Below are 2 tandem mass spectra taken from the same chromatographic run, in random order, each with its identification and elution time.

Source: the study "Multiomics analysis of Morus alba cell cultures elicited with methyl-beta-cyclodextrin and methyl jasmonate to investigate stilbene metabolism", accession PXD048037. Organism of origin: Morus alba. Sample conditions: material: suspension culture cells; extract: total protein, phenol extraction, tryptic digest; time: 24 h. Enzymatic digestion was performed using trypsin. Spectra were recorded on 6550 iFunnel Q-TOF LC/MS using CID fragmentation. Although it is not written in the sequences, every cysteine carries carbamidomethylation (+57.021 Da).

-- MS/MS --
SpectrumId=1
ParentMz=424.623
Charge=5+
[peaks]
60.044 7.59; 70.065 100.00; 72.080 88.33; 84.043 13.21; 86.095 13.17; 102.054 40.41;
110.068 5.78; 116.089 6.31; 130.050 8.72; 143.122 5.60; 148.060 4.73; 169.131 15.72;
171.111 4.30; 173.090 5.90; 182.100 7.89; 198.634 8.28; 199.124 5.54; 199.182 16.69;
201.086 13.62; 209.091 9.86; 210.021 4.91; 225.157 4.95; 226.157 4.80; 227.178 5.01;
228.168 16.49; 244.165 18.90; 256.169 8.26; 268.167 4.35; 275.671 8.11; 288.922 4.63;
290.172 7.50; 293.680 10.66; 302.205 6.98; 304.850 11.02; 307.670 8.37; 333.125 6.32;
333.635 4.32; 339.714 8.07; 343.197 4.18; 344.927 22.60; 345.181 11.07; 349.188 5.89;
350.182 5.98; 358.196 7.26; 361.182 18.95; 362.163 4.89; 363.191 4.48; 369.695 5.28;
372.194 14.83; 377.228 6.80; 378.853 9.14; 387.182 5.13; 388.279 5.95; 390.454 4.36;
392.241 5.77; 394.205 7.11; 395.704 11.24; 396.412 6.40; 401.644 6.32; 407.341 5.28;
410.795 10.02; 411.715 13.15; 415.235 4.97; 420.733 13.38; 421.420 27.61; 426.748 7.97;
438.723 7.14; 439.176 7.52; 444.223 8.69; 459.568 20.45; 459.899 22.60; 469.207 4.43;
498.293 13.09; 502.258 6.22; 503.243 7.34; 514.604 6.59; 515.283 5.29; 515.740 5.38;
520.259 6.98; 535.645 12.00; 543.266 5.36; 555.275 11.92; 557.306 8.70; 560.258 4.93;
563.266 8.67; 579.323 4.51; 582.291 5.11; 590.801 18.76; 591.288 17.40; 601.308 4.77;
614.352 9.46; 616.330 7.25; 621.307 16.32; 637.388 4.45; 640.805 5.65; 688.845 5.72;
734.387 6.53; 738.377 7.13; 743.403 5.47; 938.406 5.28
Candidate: VKVSEAQ(+0.98)PVAAYHHVEEPK
Chance of being right: 0.95
Annotated peaks:
- y2 +PK, 244.165
- y4 +EE, 502.258
- y5 +V, 601.308
- y6 +H, 738.377
- y6++, 369.695
- y9++ +AYH, 555.275
- y10++ +A, 590.801
- y12++ +PV, 688.845
- y12+++, 459.568
- b2 +VK, 228.168
- b6, 614.352
- b7 +Q(+0.98), 743.403
- b7++, 372.194
- b8++ +P, 420.733
- y2-H2O, 226.157
- y6-NH3++, 361.182
- b4-H2O++, 198.634
- b4-NH3++, 199.124
- b7-H2O++, 363.191
- b8-H2O++, 411.715
- internal PVA, 268.167
- imm S, 60.044
- imm P, 70.065
- imm V, 72.080
- imm E-H2O, 84.043
- imm E, 102.054
- y12+++ isotope, 459.899
Recorded at 32.9 min

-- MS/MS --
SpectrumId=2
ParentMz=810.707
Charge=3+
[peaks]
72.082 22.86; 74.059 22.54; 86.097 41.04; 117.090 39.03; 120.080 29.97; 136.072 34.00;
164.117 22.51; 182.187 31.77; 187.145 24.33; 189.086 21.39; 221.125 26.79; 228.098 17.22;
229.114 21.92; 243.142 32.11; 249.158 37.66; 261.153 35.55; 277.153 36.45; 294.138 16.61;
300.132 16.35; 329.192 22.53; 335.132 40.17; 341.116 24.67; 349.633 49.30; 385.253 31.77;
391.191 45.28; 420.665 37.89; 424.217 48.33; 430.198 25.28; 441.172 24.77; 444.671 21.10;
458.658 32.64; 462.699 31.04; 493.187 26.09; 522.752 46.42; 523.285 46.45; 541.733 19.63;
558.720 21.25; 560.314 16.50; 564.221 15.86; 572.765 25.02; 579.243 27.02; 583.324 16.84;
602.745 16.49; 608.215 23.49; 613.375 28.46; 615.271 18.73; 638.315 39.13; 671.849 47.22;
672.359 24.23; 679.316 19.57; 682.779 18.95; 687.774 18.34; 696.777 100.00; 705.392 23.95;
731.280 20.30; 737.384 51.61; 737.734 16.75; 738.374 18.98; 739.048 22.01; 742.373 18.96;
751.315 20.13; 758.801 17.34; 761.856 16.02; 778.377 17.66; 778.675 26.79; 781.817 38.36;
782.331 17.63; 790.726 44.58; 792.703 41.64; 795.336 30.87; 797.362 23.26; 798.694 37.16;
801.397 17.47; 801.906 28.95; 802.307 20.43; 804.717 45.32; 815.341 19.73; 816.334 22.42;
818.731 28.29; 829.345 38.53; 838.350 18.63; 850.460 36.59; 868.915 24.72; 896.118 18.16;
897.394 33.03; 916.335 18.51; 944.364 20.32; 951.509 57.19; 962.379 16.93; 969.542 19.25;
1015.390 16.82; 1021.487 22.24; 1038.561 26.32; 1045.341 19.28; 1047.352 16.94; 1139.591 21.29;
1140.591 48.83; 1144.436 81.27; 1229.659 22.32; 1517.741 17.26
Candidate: SMSSHEPCVEFTSTLVDVYNK
Chance of being right: 0.99
Annotated peaks:
- y1++ +K, 74.059
- y2 +N, 261.153
- y3 +Y, 424.217
- y4 +V, 523.285
- y5 +D, 638.315
- y6 +V, 737.384
- y7 +L, 850.460
- y8 +T, 951.509
- y9 +S, 1038.561
- y10 +T, 1139.591
- b8, 916.335
- b9 +V, 1015.390
- b10 +E, 1144.436
- b12++ +FT, 696.777
- b12-H2O++, 687.774
- b13-H2O++, 731.280
- b14-H2O++, 781.817
- b15-H2O++, 838.350
- internal SSHE, 441.172
- imm V, 72.082
- imm L/I, 86.097
- imm F, 120.080
Recorded at 70.1 min